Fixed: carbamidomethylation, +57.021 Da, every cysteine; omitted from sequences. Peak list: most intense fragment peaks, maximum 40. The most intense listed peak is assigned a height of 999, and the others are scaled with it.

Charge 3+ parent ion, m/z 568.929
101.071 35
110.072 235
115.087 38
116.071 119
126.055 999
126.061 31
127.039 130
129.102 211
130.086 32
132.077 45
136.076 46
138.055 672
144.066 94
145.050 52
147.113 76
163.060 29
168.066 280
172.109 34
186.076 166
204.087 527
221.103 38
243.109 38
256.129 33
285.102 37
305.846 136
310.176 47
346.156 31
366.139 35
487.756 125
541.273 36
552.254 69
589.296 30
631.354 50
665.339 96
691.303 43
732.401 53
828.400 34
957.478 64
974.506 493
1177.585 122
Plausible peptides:
1) N[+730.2644]QTHAIYK (90%)
PTMs: an N-glycan of composition HexNAc2Hex2 on N1 | Calculated mass: 1703.7625 Da | Matched intensity: 65% | Organism: Homo sapiens | Residues the ladder does not order: N1-Q2, H4-A5
Fragment assignments: 101.071 immonium Q, 110.072 immonium H, 129.102 y1-H2O, 130.086 y1-NH3, 136.076 immonium Y, 138.055 oxonium HexNAc fragment, 144.066 oxonium HexNAc fragment, 147.113 y1, 168.066 oxonium HexNAc-2H2O, 186.076 oxonium HexNAc-H2O, 204.087 oxonium HexNAc, 243.109 b2, 310.176 y2, 366.139 oxonium HexHexNAc, 487.756 Y0 2+, 552.254 b5, 589.296 Y1 2+, 631.354 y5, 665.339 b6, 732.401 y6, 828.400 b7, 974.506 Y0, 1177.585 Y1

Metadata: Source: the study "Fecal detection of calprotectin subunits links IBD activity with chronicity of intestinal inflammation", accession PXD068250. The sample is from Homo sapiens. The study examines the configurations (dimers versus heterotetramer) and functions of the calprotectin subunits S100A8 and S100A9 in inflammatory bowel disease. Stool from patients with active IBD was used for co-immunoprecipitation with S100A8 or S100A9 antibodies to define their protein interaction partners, and size-exclusion fractions of stool and recombinant proteins were analysed by LC-MS/MS. Proteins were digested with trypsin. Acquired on Orbitrap Eclipse with HCD.